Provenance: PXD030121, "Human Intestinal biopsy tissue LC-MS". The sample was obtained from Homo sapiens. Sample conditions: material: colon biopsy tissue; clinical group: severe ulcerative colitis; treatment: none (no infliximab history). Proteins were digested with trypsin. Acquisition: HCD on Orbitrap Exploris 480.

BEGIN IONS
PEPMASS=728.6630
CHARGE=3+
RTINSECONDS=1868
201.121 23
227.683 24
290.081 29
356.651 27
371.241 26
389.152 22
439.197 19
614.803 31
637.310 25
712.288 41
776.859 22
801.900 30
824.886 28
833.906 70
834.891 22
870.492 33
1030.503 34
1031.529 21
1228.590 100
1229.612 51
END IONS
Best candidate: VEC[Carbamidomethyl]EPPPM[Oxidation]PTC[Carbamidomethyl]SNGLQPVR [highly likely]
Calculated monoisotopic mass: 2182.9809 Da | Explained intensity: 75% | From protein: Mucin-2 (MUC2, Q02817) | Location: 4556-4574 | Observed mass: 2182.967 Da | Order taken from the database: V1-C3, P7-M8, P9-T10, S12-Q16, P17-R19
Identified fragments:
- a2, 201.121
- int(EC[Carbamidomethyl]), 290.081
- y3, 371.241
- b3, 389.152
- int(PPPM[Oxidation]), 439.197
- y11^2, 614.803
- b6, 712.288
- y14-NH3^2, 776.859
- y15-CH4SO^2, 801.900
- y15-H2O^2, 824.886
- y15^2, 833.906
- y8, 870.492
- y9, 1030.503
- y11, 1228.590